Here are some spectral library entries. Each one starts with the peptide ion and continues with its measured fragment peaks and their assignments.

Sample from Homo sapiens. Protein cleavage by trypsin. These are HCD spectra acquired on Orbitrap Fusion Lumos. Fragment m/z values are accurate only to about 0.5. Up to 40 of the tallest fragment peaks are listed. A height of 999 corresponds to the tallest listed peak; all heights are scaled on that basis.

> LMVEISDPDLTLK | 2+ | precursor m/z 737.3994
[1230.7, 232] y11 M+1
[1229.7, 524] y11
[1211.7, 59] y11-H2O
[1131.6, 287] y10 M+1
[1130.6, 672] y10
[1112.6, 117] y10-H2O
[1002.6, 208] y9 M+1
[1001.6, 640] y9
[889.5, 220] y8 M+1
[888.5, 787] y8
[801.5, 202] y7
[742.4, 58]
[719.5, 66]
[687.4, 222] y6 M+1
[686.4, 999] y6
[540.3, 61]
[474.3, 192] y4
[473.2, 277] b4
[445.2, 108] a4
[427.3, 87]
[409.3, 78]
[361.3, 164] y3
[360.2, 155]
[344.2, 210] b3
[342.2, 96]
[326.2, 64] b3-H2O
[260.2, 75] y2
[246.1, 67]
[245.1, 856] b2
[243.1, 59] y2-NH3
[231.1, 79]
[229.2, 351]
[218.2, 68]
[217.2, 799] a2
[215.2, 69]
[203.1, 95]
[201.2, 185]
[169.2, 474]
[147.1, 70] y1
[136.1, 109]
Reliability: 99%

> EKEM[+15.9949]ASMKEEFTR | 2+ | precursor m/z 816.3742
[1375.6, 70] y11 M+1
[1374.6, 107] y11
[1311.7, 94]
[1310.7, 191]
[1246.6, 45] y10 M+1
[1245.6, 106] y10
[1182.6, 111]
[1181.6, 228] a10
[1099.5, 124] y9 M+1
[1098.6, 332] y9
[1028.5, 141] y8 M+1
[1027.5, 420] y8
[941.5, 66] y7 M+1
[940.5, 163] y7
[810.4, 58] y6 M+1
[809.4, 213] y6
[807.6, 999] precursor-H2O(2+)
[798.7, 108]
[786.3, 44]
[784.9, 583]
[784.3, 840]
[775.6, 818]
[766.7, 96]
[752.0, 137] y12(2+)
[741.5, 51]
[719.9, 120]
[688.4, 81]
[687.7, 151] y11(2+)
[681.3, 135] y5
[679.0, 101] b11(2+) or y11-H2O(2+)
[656.1, 213]
[646.9, 102]
[623.4, 136] y10(2+)
[591.4, 91]
[552.3, 109] y4
[423.2, 108] y3
[387.2, 130] b3
[369.2, 106] b3-H2O
[240.1, 197] b2-H2O
[175.2, 79] y1
Reliability: 99%

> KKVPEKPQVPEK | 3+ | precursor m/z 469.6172
[1052.6, 127] y9 M+1
[1051.6, 213] y9
[905.5, 93]
[825.5, 120] y7
[698.4, 179] y6 M+1
[697.4, 527] y6
[680.4, 102]
[679.4, 173] y6-H2O
[640.5, 94]
[639.8, 151] y11(2+)
[631.1, 127] b11(2+) or y11-H2O(2+)
[582.3, 89] b5 or y5-H2O
[576.1, 565] y10(2+)
[527.0, 409]
[526.4, 999] y9(2+)
[517.9, 94] b9(2+)
[472.3, 75] y4
[464.1, 481]
[460.5, 91]
[454.1, 89]
[453.1, 77] b4
[413.1, 96] y7(2+)
[388.3, 81]
[373.2, 399] y3
[356.2, 273]
[355.3, 287]
[349.2, 248] y6(2+)
[339.2, 137] b3-NH3
[338.2, 117] b3-H2O
[325.2, 113]
[257.1, 105] b2
[240.2, 187] b2-NH3
[228.2, 84]
[227.1, 241] b4(2+)
[226.2, 81]
[199.1, 92]
[183.2, 86]
[147.1, 226] y1
[130.1, 197]
[129.1, 961] y1-H2O or b2(2+)
Reliability: 99%